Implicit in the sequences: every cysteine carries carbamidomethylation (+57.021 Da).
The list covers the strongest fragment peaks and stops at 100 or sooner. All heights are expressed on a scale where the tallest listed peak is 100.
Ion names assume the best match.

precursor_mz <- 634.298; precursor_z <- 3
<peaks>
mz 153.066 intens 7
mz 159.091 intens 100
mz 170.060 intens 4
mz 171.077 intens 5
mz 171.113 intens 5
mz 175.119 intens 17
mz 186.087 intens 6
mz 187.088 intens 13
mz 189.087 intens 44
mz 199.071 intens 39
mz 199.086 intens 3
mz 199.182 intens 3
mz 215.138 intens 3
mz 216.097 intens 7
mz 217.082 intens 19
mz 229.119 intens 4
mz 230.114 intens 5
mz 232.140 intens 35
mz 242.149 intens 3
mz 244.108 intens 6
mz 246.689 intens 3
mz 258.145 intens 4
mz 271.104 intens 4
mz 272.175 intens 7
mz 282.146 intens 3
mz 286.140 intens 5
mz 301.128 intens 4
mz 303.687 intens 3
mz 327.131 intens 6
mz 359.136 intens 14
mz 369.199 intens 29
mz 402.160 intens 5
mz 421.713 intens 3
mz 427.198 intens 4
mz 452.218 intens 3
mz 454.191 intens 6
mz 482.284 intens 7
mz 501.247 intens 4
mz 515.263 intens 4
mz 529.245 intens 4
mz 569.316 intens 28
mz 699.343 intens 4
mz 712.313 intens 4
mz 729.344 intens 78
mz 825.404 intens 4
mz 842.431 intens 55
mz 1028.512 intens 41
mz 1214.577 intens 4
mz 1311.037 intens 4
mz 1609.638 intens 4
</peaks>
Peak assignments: 175.12 y1+, 232.14 y2+, 369.20 y3+, 482.28 y4+, 569.32 y5+, 729.34 y6+, 842.43 y7+, 421.71 y7++, 1028.51 y8+, 1214.58 y9+, 217.08 b2+, 402.16 b4+, 712.31 y6-NH3+, 825.40 y7-NH3+, 199.07 b2-H2O+, 327.13 b3-H2O+, 189.09 a2+, 171.11 int(GL), 186.09 int(QG), 229.12 int(LD), 230.11 int(TQ), 244.11 int(GW), 286.14 int(GLD), 359.14 int(DGW), 159.09 W immonium
Peptide call: DTQGLDGWWLCSLHGR [very strong]
Modified residues: only the fixed ones | Molecular formula: C83H121N25O25S | Matched intensity: 83% | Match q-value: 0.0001 | Organism: Mus musculus | Neutral mass: 1899.872 Da

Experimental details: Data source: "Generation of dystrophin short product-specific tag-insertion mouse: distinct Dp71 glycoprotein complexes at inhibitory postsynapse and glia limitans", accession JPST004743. The biological source of the sample is Mus musculus. Proteins were proteolysed with trypsin. Spectra were recorded on Q Exactive using HCD fragmentation.